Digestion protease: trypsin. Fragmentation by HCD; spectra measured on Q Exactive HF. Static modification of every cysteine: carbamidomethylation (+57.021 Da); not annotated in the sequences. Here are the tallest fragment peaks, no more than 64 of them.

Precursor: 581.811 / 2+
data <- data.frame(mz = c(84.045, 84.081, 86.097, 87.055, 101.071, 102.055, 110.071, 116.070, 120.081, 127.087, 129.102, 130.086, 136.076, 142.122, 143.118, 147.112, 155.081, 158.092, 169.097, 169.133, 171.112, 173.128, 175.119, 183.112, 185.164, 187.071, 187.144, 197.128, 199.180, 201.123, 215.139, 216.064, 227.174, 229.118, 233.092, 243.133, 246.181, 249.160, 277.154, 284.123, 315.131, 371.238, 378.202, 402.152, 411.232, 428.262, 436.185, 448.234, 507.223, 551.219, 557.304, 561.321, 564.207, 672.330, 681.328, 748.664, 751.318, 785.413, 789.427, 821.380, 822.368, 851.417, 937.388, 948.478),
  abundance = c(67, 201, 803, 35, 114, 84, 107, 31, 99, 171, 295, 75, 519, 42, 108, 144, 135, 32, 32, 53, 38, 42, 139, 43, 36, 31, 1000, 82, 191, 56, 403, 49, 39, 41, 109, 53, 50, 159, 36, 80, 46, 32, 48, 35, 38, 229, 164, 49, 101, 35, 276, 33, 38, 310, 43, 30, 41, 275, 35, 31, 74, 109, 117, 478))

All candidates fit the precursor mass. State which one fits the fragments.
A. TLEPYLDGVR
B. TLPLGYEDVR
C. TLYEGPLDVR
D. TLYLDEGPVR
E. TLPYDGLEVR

Result: D, TLYLDEGPVR.

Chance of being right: 0.99
Peak labels: 84.045 is imm. E-H2O | 86.097 is imm. L/I | 102.055 is imm. E | 127.087 is internal GP-CO | 136.076 is imm. Y | 155.081 is internal GP | 158.092 is y1-NH3 | 175.119 is y1 | 187.071 is internal EG | 187.144 is a2 | 197.128 is b2-H2O | 201.123 is internal LD-CO | 215.139 is b2 | 229.118 is internal LD | 249.160 is internal LY-CO | 277.154 is internal LY | 284.123 is internal EGP | 371.238 is y3 | 378.202 is b3 | 411.232 is y4-NH3 | 428.262 is y4 | 557.304 is y5 | 672.330 is y6 | 785.413 is y7 | 948.478 is y8